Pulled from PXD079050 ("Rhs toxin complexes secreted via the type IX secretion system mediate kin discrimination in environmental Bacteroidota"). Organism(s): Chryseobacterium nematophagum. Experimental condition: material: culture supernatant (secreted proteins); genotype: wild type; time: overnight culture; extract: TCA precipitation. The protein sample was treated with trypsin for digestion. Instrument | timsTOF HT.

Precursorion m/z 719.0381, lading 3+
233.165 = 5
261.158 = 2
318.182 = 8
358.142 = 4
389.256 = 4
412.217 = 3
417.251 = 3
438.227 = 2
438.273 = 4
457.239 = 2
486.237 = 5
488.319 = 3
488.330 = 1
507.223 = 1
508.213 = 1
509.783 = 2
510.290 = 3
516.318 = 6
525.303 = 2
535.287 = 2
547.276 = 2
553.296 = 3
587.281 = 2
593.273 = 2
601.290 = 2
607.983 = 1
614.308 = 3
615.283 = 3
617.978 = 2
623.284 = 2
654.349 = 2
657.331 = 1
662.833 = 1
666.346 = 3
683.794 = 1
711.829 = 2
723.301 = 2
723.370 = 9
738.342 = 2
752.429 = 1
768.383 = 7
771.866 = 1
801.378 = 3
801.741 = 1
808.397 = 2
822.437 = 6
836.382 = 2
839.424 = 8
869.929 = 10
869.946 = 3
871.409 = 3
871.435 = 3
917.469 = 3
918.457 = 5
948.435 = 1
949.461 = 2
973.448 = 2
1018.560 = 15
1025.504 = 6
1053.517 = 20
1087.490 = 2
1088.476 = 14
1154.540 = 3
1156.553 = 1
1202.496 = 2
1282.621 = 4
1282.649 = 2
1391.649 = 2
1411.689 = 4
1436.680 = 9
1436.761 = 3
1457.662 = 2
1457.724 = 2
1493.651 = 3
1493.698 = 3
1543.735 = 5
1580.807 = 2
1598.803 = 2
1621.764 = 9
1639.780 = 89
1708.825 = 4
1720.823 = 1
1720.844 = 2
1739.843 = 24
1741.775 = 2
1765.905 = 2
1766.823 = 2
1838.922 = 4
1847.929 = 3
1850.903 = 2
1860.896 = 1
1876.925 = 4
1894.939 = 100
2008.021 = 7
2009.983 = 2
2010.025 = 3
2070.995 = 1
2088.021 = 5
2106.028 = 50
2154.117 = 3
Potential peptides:
* FIGVVPMEKEWANTDYKK (confidence 0.99)
Chemical formula: C100H151N23O28S
Precursor error: +4.9 ppm
Intensity explained: 51%
Bonds covered: 15 of 17
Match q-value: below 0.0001
Measured neutral mass: 2154.092 Da
Peaks accounted for:
ion	m/z
a2	233.165
b2	261.158
b3	318.182
internal PME	358.142
a4	389.256
b4	417.251
y3	438.273
internal PMEK	486.237
b5	516.318
y4-18	535.287
y4	553.296
internal PMEKE	615.283
y5	654.349
y6	768.383
y12^2	771.866
y7	839.424
y14^2	869.929
y8	1025.504
y9	1154.540
y10	1282.649
y11	1411.689
y13-18	1621.764
y13	1639.780
y14-18	1720.844
y16-18	1876.925
y16	1894.939
y17	2008.021
Probable co-eluting peptide: NITQISIPGTHDSGALHDPVVGPSYTAK (4+), giving b4 457.239, y6 666.346, y7 723.370, y8 822.437, y10 1018.560, y18 1850.903, y21 2106.028